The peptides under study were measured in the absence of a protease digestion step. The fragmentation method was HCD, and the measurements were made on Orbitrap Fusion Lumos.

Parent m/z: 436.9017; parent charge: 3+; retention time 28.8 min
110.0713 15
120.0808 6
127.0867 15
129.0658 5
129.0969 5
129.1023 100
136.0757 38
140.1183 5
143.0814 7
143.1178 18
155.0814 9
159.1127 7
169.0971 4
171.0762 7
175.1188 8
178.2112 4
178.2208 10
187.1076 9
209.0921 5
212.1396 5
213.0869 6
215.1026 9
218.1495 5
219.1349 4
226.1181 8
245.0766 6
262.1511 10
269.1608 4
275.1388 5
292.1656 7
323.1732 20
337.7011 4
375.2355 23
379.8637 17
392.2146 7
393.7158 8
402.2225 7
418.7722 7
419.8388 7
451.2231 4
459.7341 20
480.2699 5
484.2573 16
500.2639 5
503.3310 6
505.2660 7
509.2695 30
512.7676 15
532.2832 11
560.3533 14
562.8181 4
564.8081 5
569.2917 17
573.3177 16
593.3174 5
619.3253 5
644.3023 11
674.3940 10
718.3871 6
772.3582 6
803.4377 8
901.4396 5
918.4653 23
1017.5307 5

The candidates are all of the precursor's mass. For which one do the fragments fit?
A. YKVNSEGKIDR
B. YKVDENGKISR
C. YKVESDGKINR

B - YKVDENGKISR.

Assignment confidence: 0.99
Ions assigned:
- 136.0757: imm. Y
- 175.1188: y(1)
- 262.1511: y(2)
- 275.1388: b(2)-NH3
- 292.1656: b(2)
- 337.7011: y(6)++
- 375.2355: y(3)
- 402.2225: y(7)++
- 451.2231: y(8)-NH3++
- 459.7341: y(8)++
- 500.2639: y(9)-H2O++
- 503.3310: y(4)
- 509.2695: y(9)++
- 560.3533: y(5)
- 564.8081: y(10)-NH3++
- 573.3177: y(10)++
- 674.3940: y(6)
- 803.4377: y(7)
- 901.4396: y(8)-NH3
- 918.4653: y(8)
- 1017.5307: y(9)